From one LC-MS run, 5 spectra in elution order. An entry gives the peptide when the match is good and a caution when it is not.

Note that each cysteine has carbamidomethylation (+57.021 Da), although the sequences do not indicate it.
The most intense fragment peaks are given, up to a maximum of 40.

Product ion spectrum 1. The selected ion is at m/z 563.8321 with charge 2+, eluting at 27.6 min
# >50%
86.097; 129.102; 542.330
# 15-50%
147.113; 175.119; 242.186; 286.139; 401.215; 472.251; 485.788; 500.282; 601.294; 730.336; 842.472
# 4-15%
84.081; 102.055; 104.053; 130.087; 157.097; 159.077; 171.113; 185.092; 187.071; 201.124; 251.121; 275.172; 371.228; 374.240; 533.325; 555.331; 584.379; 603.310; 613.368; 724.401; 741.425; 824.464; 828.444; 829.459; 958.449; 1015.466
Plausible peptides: no reliable match
Some peaks fit a peptide that may have been co-isolated: LGDLEEAPER, charge 2, m/z 564.78; its peaks: 171.11 -> b2, 175.12 -> y1, 286.14 -> b3, 401.22 -> y3, 472.25 -> y4, 601.29 -> y5, 730.34 -> y6, 958.45 -> y8, 1015.47 -> y9

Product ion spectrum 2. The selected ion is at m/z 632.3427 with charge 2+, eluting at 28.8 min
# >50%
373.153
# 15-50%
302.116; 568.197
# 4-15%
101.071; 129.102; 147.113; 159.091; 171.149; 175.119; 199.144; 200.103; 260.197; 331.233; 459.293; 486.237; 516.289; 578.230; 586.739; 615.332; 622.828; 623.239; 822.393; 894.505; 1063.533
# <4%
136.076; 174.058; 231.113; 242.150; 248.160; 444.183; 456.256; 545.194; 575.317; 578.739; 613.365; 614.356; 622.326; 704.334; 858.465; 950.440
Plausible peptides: {"MKTLPAM(ox)LGTGK": "35%"}
Fragment annotation: 147.11 -> y1, 622.33 -> y6, 129.10 -> y1-H2O, 456.26 -> b4-H2O

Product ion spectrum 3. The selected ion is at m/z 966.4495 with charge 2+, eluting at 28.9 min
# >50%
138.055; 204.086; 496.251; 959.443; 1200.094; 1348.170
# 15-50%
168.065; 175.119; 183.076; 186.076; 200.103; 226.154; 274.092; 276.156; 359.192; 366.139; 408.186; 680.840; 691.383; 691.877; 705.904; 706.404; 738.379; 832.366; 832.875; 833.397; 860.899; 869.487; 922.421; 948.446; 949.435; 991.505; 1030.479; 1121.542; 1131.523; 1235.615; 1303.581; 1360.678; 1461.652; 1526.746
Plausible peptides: unassigned

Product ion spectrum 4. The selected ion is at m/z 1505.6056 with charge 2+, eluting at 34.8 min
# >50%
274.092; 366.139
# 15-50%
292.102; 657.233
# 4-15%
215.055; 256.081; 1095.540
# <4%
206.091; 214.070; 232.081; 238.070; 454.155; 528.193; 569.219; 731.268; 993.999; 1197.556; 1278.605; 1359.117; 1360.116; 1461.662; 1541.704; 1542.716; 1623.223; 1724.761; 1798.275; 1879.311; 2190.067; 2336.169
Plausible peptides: unidentified

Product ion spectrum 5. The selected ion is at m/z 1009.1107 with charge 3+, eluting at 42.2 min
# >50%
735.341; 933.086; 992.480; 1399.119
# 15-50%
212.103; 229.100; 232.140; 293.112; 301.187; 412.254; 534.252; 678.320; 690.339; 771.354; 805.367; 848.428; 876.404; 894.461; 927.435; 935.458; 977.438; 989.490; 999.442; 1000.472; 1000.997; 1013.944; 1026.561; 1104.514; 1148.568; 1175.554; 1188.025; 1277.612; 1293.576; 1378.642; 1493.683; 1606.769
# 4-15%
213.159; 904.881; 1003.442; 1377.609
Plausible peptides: unassigned

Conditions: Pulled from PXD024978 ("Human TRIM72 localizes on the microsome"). The sample was obtained from Homo sapiens. The study asks which vesicles human TRIM72 binds when it is overexpressed in cells. Strep-tagged human TRIM72 was expressed in HEK293T cells and affinity purified, and the microvesicle-containing size exclusion fraction was profiled by proteomics, followed by gene ontology analysis. There is one run and no group comparison. Sample conditions: strain: HEK293T; material: TRIM72-bound microvesicle fraction (size exclusion chromatography); genotype: overexpression of 2xStrep-tagged human TRIM72; time: 48 h after transfection; extract: streptactin affinity purification and size exclusion fraction, FASP digest. Cleaved with trypsin. The spectra come from Q Exactive, and fragmentation was by HCD.